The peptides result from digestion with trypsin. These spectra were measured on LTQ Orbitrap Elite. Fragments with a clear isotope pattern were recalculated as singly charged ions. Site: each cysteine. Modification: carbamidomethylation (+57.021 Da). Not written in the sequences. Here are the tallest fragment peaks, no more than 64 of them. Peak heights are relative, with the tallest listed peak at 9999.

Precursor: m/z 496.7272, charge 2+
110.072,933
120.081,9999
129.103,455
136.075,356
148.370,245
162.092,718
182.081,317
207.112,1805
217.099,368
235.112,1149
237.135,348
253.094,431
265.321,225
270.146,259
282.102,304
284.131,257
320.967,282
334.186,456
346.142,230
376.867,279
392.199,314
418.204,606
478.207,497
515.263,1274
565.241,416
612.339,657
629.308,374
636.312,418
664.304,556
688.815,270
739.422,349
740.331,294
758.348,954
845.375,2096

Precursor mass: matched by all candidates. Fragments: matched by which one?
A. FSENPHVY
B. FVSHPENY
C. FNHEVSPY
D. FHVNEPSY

Pick A, FSENPHVY. Match counts for b and y ions: 6 for A, 2 for B, 2 for C and 2 for D.

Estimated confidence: very high, 99%
Peaks accounted for: 110.072 (imm(H)), 120.081 (imm(F)), 136.075 (imm(Y)), 182.081 (y1), 207.112 (a2), 217.099 (b2-H2O), 237.135 (HV internal), 334.186 (PHV internal), 346.142 (b3-H2O), 418.204 (y3), 478.207 (ENPH internal), 515.263 (y4), 629.308 (y5), 740.331 (y6-H2O), 758.348 (y6), 845.375 (y7)